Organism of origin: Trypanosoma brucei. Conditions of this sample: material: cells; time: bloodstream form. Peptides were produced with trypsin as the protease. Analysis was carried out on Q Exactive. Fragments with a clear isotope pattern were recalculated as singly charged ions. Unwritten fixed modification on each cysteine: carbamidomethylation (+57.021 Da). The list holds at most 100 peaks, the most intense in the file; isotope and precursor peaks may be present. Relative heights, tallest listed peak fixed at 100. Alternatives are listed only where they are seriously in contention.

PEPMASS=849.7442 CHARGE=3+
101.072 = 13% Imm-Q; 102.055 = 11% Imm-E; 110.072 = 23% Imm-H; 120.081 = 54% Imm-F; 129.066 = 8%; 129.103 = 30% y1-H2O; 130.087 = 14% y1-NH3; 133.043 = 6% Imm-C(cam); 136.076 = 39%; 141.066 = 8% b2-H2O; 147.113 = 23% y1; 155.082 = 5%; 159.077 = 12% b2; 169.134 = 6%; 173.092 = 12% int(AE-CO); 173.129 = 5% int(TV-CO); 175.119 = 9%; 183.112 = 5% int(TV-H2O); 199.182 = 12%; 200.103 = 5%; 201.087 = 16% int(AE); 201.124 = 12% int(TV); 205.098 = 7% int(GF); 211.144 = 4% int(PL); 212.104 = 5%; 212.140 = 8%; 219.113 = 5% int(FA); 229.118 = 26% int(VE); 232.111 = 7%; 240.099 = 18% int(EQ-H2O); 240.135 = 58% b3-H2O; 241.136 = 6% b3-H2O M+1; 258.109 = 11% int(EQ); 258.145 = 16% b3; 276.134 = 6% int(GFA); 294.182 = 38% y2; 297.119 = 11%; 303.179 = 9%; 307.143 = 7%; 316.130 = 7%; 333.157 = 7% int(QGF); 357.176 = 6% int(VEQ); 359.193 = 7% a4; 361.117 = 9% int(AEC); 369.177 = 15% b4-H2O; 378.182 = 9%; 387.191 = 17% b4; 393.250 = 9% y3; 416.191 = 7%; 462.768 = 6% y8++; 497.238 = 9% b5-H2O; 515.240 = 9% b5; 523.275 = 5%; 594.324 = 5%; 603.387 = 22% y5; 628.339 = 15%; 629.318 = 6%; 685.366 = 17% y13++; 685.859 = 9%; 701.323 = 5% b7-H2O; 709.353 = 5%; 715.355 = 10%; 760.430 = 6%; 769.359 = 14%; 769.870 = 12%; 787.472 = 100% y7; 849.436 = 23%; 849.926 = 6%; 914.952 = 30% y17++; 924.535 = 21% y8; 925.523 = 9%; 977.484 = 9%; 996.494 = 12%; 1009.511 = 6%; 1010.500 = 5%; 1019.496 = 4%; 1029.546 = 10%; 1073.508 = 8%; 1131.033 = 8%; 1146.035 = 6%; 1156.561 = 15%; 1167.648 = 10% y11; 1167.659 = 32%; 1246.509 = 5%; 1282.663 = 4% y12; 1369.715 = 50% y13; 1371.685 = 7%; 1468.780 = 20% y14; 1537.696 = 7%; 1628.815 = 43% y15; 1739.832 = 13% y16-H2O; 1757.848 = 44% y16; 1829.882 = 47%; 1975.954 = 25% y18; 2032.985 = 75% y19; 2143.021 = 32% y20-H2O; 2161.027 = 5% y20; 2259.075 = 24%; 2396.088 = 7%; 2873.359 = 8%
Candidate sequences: {"GTVEQGFAECVSDGSVHPSPLVFK": "high"}
Modifications: only the fixed ones; Formula: C112H171N29O37S; Theoretical neutral mass: 2546.2111 Da; Intensity explained: 68%; Species: Trypanosoma brucei; Neutral mass: 2546.211 Da; Order taken from the database: G1-T2, G14-V16, P18-S19, P20-L21